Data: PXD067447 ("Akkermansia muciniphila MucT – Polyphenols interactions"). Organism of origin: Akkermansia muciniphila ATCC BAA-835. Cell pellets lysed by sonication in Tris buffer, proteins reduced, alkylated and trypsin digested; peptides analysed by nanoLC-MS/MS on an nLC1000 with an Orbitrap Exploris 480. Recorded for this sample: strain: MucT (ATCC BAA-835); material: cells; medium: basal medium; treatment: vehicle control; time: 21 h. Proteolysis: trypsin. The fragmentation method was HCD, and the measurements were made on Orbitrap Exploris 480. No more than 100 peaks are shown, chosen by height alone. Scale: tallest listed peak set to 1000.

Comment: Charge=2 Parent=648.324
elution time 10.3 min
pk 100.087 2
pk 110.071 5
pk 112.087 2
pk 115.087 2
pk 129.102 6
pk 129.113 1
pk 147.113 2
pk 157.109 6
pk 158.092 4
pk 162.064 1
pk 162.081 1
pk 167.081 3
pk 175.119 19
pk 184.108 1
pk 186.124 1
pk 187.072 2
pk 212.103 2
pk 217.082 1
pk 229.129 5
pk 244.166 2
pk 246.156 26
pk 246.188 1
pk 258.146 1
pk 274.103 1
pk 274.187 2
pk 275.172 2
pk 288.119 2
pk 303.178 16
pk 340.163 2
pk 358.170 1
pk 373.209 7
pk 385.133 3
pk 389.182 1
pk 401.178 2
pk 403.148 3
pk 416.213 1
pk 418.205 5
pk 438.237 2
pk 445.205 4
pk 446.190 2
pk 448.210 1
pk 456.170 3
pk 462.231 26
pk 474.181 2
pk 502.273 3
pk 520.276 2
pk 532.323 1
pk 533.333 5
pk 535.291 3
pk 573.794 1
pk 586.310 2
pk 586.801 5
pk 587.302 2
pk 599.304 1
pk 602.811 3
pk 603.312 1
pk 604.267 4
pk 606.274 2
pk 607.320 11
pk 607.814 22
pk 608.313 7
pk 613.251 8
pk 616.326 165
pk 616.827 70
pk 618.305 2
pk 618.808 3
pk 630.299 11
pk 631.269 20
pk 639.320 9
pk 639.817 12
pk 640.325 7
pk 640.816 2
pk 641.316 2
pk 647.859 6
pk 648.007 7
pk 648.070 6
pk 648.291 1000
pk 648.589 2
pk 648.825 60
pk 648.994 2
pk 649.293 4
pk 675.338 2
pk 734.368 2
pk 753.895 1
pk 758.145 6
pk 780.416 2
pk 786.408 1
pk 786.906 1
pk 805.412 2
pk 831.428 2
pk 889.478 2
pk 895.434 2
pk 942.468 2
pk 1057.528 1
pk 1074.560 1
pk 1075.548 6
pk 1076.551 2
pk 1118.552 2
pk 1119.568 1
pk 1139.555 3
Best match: RPFPPGQHGM(ox)R [60%] or something else [40%]
Precursor neutral mass: 1294.633 Da
Ions assigned: 616.326 precursor-CH4SO²⁺; 616.827 precursor-CH4SO²⁺ isotope; 175.119 y1; 639.817 precursor-NH3²⁺; 639.320 precursor-H2O²⁺; 157.109 y1-H2O; 1075.548 y10-CH4SO; 110.071 imm(H); 158.092 y1-NH3; 1139.555 y10; 112.087 imm(R-NH3); 831.428 y8-CH4SO; 1076.551 y10-CH4SO isotope; 734.368 y7-CH4SO; 895.434 y8; 780.416 b7; 448.210 y8²⁺; 1057.528 b10-CH4SO; 416.213 y8-CH4SO²⁺; 129.113 a1